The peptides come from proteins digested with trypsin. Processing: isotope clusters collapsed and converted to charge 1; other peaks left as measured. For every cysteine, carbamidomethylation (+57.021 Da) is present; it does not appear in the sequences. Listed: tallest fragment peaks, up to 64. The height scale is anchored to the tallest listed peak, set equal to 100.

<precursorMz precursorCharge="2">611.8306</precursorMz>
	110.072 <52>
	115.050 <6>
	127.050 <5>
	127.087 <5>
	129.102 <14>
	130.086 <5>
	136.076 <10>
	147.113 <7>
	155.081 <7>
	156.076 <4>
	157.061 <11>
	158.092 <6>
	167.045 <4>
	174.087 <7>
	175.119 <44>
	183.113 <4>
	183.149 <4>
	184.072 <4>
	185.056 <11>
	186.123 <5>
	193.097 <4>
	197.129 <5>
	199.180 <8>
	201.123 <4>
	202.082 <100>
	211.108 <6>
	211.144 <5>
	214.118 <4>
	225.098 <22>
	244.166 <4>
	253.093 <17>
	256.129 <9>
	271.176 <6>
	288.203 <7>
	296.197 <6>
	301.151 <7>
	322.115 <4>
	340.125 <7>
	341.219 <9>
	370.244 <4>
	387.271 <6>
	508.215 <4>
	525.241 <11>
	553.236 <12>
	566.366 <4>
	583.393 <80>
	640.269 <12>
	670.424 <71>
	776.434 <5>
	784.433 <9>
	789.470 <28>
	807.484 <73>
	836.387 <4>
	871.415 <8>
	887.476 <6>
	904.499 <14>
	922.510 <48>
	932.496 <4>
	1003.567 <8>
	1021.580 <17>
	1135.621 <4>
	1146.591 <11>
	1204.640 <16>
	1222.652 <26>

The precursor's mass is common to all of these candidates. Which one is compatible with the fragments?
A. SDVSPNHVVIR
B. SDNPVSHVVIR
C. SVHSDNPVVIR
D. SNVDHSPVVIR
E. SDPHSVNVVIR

D - SNVDHSPVVIR. The counts of b and y ions that match are 5 for A, 5 for B, 7 for C, 14 for D and 5 for E.

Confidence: 0.99
Annotated peaks:
immonium H: 110.072
y1-NH3: 158.092
a2: 174.087
y1: 175.119
b2-H2O: 184.072
b2-NH3: 185.056
int. NV-CO: 186.123
int. PV: 197.129
b2: 202.082
int. NV: 214.118
int. HS: 225.098
int. DH: 253.093
y2-NH3: 271.176
y2: 288.203
int. PVV: 296.197
b3: 301.151
int. DHS-H2O: 322.115
int. DHS: 340.125
y3-NH3: 370.244
y3: 387.271
a5: 525.241
b5: 553.236
y5-NH3: 566.366
y5: 583.393
b6: 640.269
y6: 670.424
y7-H2O: 789.470
y7: 807.484
b8: 836.387
y8-H2O: 904.499
y8: 922.510
y9-H2O: 1003.567
y9: 1021.580
y10: 1135.621
p: 1222.652